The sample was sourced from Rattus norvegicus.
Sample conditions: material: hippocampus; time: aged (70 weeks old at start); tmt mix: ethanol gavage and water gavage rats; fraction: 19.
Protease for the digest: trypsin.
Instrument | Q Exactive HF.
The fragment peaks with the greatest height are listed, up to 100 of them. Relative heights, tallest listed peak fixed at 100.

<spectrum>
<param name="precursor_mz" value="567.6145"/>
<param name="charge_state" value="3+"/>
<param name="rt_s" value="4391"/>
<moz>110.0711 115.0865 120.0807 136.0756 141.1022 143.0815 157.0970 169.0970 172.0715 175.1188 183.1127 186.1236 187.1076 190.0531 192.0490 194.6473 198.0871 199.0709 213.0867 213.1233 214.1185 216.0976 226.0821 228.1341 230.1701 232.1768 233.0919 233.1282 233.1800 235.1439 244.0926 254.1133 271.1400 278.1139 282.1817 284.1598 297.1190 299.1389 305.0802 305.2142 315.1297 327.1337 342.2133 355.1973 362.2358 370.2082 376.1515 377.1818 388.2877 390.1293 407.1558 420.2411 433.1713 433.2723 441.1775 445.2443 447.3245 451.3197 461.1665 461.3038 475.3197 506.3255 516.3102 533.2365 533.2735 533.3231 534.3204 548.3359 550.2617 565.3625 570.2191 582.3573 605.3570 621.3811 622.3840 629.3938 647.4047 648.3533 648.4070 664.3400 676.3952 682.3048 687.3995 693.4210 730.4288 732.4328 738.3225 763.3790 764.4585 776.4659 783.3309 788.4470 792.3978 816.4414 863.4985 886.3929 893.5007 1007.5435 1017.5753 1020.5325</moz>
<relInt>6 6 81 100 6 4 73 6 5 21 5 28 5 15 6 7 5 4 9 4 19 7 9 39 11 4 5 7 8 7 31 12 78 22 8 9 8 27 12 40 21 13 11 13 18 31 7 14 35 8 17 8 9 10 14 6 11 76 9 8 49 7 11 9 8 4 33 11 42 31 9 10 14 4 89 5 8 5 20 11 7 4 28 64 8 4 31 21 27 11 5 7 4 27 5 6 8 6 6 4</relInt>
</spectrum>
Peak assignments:
y1 +R 175.1188
y4 +PYD 550.2617
y6 +GM 738.3225
b1 +[TMTpro]-G 362.2358
b2 +L 475.3197
b4 +PD 687.3995
b5 +E 816.4414
b7 +FG 1020.5325
y4-NH3 533.2365
a2 447.3245
a5 788.4470
PYD internal 376.1515
Imm-F 120.0807
Imm-Y 136.0756
whole tag 305.2142
Possible identities:
1. [TMTpro]-GLPDEFGMPYDR: 0.99
PTMs: a TMTpro tag on the N-terminus; Molecular formula: C70[13C]7H114N16[15N]2O23S; Bond coverage: 8 of 11; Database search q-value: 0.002